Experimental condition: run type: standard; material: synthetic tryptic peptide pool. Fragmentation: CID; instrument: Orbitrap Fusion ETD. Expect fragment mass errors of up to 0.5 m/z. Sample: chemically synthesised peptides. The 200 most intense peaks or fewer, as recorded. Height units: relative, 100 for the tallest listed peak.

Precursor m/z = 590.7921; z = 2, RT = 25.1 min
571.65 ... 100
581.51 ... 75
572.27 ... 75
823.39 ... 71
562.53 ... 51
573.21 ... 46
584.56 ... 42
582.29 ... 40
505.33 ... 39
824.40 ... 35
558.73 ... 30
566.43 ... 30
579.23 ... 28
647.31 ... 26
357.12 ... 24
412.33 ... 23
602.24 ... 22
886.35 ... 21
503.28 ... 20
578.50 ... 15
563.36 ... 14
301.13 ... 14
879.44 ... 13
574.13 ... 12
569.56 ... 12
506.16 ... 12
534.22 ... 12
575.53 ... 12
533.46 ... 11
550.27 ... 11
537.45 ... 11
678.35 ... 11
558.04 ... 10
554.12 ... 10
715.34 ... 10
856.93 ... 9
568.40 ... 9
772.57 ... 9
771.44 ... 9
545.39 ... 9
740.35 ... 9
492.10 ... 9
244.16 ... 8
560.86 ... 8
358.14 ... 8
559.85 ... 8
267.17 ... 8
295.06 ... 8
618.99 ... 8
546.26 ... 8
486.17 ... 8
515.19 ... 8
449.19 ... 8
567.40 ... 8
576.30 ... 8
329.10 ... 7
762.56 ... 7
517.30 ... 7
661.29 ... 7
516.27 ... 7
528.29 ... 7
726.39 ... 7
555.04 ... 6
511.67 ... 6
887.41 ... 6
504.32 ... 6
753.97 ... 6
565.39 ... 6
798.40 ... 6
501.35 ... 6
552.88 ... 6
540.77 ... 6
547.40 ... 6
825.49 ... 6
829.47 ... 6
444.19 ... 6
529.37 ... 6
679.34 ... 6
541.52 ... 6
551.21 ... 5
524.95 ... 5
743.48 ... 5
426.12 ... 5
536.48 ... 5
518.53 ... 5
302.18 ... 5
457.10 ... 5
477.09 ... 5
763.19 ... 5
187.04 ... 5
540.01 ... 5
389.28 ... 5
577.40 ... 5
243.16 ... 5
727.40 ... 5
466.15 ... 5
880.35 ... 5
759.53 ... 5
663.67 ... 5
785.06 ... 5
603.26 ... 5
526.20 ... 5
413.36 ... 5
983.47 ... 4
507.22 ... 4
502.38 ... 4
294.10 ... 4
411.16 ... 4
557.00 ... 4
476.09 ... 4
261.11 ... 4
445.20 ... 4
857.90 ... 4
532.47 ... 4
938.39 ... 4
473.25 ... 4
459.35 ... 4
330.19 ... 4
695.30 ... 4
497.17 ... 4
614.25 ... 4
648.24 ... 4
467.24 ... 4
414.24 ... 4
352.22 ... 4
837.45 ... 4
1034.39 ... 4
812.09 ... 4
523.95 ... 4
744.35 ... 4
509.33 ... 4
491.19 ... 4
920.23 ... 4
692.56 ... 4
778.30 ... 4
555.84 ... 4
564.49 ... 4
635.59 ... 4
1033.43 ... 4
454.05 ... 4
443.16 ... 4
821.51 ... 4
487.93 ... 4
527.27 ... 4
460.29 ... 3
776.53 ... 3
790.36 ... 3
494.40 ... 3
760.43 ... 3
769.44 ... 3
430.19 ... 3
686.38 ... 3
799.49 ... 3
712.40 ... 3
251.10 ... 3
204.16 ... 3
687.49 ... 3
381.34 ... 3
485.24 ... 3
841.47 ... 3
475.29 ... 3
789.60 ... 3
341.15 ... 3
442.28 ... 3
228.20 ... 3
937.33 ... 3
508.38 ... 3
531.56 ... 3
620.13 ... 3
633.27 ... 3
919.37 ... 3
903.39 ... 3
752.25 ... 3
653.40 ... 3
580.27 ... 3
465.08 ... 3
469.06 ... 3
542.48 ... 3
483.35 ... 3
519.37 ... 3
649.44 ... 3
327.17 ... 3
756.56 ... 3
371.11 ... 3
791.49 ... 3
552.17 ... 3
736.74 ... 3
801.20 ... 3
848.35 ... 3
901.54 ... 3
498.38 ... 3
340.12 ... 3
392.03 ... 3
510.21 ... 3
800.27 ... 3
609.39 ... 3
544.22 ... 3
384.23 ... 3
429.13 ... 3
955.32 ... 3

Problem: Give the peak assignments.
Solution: 261.11 is y2, 503.28 is y4, 602.24 is y5, 715.34 is y6, 886.35 is y8, 295.06 is b2, 466.15 is b4, 579.23 is b5, 678.35 is b6, 1034.39 is b9, 244.16 is y2-NH3, 581.51 is precursor-H2O^2+, 504.32 is y4 M+1, 580.27 is b5 M+1, 603.26 is y5 M+1, 679.34 is b6 M+1, 887.41 is y8 M+1

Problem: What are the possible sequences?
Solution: M[+15.9949]FGNIVNQNK
Assignment confidence: near certain

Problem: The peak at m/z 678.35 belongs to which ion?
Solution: m/z 678.35 = b6; the first 6 residues (MFGNIV), charge 1+.

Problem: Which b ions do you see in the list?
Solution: b2, b4, b5, b6 and b9.

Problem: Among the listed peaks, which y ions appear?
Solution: y2, y4, y5, y6 and y8.